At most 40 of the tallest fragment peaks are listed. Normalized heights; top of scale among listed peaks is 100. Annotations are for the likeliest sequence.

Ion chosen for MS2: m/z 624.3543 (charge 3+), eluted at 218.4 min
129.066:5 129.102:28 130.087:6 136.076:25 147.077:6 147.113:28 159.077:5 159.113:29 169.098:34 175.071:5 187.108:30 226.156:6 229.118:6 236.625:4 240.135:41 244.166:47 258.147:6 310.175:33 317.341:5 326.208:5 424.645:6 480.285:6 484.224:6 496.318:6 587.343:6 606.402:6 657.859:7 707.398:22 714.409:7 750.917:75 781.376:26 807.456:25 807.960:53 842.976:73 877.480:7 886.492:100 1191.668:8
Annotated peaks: y1 +K = 147.113, y2 +Y = 310.175, y4 +GI = 480.285, y11++ = 657.859, y12++ +V = 707.398, y13++ +S = 750.917, y14++ +L = 807.456, y15++ +A = 842.976, y16++ +S = 886.492, b2 +VS = 187.108, b3 +A = 258.147, y1-H2O = 129.102, y1-NH3 = 130.087, y2-NH3++ = 147.077, y16-H2O++ = 877.480, b2-H2O = 169.098, b3-H2O = 240.135, a2 = 159.113, int SA = 159.077, int DL = 229.118, Imm-Y = 136.076
What it could be:
1. VSALSVVRDLGFFGIYK [99%]
Mods: none; Chemical formula: C89H139N21O23; Matched intensity: 75%; Bonds covered: 9 of 16; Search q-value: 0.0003; Source protein: Electrogenic aspartate/glutamate antiporter SLC25A13, mitochondrial (Slc25a13, Q9QXX4); Residues: 469-485; Species: Mus musculus; Observed mass: 1870.041 Da

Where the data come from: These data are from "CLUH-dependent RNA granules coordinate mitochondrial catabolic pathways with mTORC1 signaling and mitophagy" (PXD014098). The origin of the sample is Mus musculus. The digest was prepared with trypsin. Setup: Q Exactive, HCD.